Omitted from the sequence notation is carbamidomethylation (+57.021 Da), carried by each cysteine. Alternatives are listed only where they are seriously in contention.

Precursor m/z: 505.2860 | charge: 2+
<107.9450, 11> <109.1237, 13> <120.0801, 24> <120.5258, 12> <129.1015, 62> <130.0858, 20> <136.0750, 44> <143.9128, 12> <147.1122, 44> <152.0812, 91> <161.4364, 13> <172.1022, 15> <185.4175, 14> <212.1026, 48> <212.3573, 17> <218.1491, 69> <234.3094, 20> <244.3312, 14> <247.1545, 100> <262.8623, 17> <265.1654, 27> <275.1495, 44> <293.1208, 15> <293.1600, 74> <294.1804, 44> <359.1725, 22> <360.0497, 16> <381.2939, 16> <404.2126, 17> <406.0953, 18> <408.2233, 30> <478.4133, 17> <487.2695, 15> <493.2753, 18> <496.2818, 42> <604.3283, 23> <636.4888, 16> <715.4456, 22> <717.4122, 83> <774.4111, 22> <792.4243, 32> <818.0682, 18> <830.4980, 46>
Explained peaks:
* 129.1015 = y1-H2O
* 130.0858 = y1-NH3
* 147.1122 = y1
* 152.0812 = a1
* 218.1491 = y2
* 265.1654 = a2
* 275.1495 = b2-H2O
* 293.1600 = b2
* 404.2126 = y4
* 493.2753 = b4
* 496.2818 = parent-H2O(2+)
* 604.3283 = y6
* 717.4122 = y7
* 774.4111 = b7-H2O
* 792.4243 = b7
* 830.4980 = y8
ID: [Acetyl]-HLISIGEAK
Estimated confidence: 85%
Chemical formula: C45H76N12O14 | Calculated monoisotopic mass: 1008.5604 Da | Share of listed intensity explained: 53% | Measured neutral mass: 1008.557 Da | Stretches of unproven order: G6-E7

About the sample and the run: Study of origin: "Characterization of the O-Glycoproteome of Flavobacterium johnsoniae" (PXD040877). The sample derives from Flavobacterium johnsoniae UW101. Conditions of this sample: strain: UW101; extract: SDS-PAGE gel bands, trypsin digest. Cleaved with trypsin. Instrument: Orbitrap Fusion Lumos.